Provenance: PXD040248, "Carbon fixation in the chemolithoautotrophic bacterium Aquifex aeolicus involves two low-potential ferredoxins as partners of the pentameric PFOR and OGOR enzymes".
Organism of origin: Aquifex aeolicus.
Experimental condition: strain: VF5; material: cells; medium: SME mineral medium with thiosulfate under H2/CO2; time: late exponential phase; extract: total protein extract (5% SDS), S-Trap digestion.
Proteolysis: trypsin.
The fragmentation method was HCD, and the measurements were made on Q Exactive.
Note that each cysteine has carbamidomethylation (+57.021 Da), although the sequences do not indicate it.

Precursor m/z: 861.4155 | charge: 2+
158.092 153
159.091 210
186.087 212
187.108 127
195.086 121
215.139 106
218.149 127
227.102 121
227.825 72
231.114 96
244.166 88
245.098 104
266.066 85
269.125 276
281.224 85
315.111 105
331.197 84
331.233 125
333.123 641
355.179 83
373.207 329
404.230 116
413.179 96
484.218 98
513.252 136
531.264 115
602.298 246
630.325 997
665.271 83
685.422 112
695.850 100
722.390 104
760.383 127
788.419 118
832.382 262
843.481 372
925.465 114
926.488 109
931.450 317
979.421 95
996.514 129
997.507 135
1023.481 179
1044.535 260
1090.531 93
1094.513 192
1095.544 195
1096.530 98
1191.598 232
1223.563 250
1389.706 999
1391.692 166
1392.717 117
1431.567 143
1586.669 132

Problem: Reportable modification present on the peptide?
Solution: Yes (oxidation on M3).

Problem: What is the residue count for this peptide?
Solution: Peptide length = 15 residues.

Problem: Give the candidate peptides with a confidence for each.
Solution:
1. NAM[Oxidation]PTFIVSDPEWAK (99%)

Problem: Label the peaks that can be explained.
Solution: y12 1389.706, y5 630.325, b3 333.123, y8 931.450, b3-CH4SO 269.125, y7 832.382, y9 1044.535, y10 1191.598, b2 186.087, Imm-W 159.091, a2 158.092, y2 218.149, VS internal 187.108, PE internal 227.102, y3 404.230, b3-H2O 315.111, PEWA internal 484.218, PEW internal 413.179